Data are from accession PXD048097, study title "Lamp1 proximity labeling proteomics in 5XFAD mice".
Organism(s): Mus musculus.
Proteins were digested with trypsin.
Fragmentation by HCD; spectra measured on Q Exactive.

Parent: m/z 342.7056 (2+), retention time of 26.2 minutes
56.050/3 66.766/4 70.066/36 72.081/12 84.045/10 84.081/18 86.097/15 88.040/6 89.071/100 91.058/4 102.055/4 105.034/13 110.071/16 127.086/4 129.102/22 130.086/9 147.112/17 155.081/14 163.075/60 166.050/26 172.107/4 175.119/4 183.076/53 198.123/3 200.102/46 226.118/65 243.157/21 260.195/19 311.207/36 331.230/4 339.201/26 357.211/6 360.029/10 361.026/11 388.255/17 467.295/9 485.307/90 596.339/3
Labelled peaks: y1 +K 147.112, y2 +L 260.195, y3 +A 331.230, y4 +G 388.255, y5 +P 485.307, y5^2+ 243.157, b2 +AQ 200.102, y1-H2O 129.102, y1-NH3 130.086, y6-NH3 596.339, b2-NH3 183.076, a2 172.107, internal-PG-CO 127.086, internal-PG 155.081, internal-QP-CO 198.123, internal-QP 226.118, internal-PGAL 339.201, P immonium 70.066, Q-NH3 immonium 84.045, K-NH3 immonium 84.081, L/I immonium 86.097
Assignment: AQPGALK
Chance of being right: 95%
PTMs: none
Molecular formula: C30H53N9O9
Calculated monoisotopic mass: 683.3966 Da
Matched intensity: 61%
Cleavages seen: 5 of 6
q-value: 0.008